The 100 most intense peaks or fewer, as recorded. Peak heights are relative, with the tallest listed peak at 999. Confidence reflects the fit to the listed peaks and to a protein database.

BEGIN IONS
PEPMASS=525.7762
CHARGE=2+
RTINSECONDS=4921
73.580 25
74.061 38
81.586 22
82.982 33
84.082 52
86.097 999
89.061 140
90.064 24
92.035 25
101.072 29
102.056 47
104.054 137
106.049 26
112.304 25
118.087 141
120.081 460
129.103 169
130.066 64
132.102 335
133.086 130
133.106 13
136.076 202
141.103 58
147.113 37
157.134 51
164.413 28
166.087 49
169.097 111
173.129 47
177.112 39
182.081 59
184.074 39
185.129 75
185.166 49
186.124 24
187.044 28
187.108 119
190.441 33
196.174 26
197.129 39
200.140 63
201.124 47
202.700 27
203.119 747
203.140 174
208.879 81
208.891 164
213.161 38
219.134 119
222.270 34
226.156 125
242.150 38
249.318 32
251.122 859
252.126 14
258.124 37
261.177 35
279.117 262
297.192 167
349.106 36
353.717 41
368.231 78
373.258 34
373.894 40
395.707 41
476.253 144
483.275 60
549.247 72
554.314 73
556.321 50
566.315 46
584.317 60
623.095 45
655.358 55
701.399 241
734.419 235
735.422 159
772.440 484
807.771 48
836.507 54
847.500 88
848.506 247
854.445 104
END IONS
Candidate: FMAPKAWTV
Est. probability: 0.98
Alternatives: none in contention
Modifications: none; Chemical formula: C51H75N11O11S; Error: +1.0 ppm; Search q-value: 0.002; Source protein: Bifunctional 3'-phosphoadenosine 5'-phosphosulfate synthase 1 (PAPSS1, O43252); Taxon: Homo sapiens; Neutral mass: 1049.538 Da
Ions assigned:
- 251.122: a2
- 772.440: y7
- 120.081: imm(F)
- 279.117: b2
- 701.399: y6
- 297.192: internal-APK
- 476.253: y4
- 118.087: y1
- 104.054: imm(M)
- 219.134: y2
- 368.231: internal-APKA
- 483.275: internal-PKAW
- 84.082: imm(K-NH3)
- 201.124: y2-H2O
- 74.061: imm(T)
- 252.126: a2 13C

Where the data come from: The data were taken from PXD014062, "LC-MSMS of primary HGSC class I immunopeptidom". Material from Homo sapiens was analysed. Survey of the MHC class I immunopeptidome of primary high-grade serous ovarian cancer tumors to find tumor-specific antigens, including those from non-exonic and aberrantly expressed sequences. Each tumor was analysed separately, with some tumors injected twice; there are no treatment or control groups. Tumor homogenized in CHAPS lysis buffer; MHC class I peptides immunoprecipitated with W6/32 antibody beads, dried; nano-LC C18 56-min gradient on Q Exactive HF, data-dependent top-20 MS/MS. Experimental condition: material: ovarian tumor tissue; clinical group: high-grade serous ovarian carcinoma; extract: MHC class I immunoprecipitated peptides (W6/32). No protease digestion was performed before the peptides were measured. The peptides were measured on Q Exactive HF.